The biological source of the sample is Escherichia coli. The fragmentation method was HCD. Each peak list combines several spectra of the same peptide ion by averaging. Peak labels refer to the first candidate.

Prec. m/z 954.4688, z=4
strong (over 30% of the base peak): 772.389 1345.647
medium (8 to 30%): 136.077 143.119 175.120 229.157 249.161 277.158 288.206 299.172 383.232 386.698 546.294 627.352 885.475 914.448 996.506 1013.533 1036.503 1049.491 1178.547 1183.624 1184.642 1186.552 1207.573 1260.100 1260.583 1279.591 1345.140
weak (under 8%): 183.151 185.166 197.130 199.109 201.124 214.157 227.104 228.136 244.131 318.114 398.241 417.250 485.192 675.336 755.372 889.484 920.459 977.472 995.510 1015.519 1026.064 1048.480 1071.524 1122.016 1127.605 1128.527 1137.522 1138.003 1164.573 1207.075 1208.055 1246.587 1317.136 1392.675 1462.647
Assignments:
imm(Y)	136.077
y1	175.120
int(PE-CO)	199.109
int(PE)	227.104
a2	249.161
b2	277.158
y2	288.206
int(GIQ)	299.172
y6 2+	386.698
y3	417.250
int(PEEE)	485.192
y4	546.294
y5	675.336
y6-NH3	755.372
y6	772.389
y7	885.475
y8-NH3	996.506
y8	1013.533
b20 2+	1186.552
b21 2+	1260.100
b21 2+ isotope	1260.583
b23 2+	1345.140
b23 2+ isotope	1345.647
b24-H2O 2+	1392.675
b12	1462.647
Top candidate: LYSADWDRPWGDEKPHSTMVFIGIQLPEEEIR, probability 0.99
Modified residues: none
Chemical formula: C173H256N44O52S
Monoisotopic mass: 3813.8461 Da
Bonds covered: 13 of 31
Source protein: Zinc chaperone YjiA (yjiA, P24203)
Position in protein: 279-310
Protein's organism: Escherichia coli
Residues whose order the peaks leave open: L1-Y2, S3-D12, E13-V20, I22-G23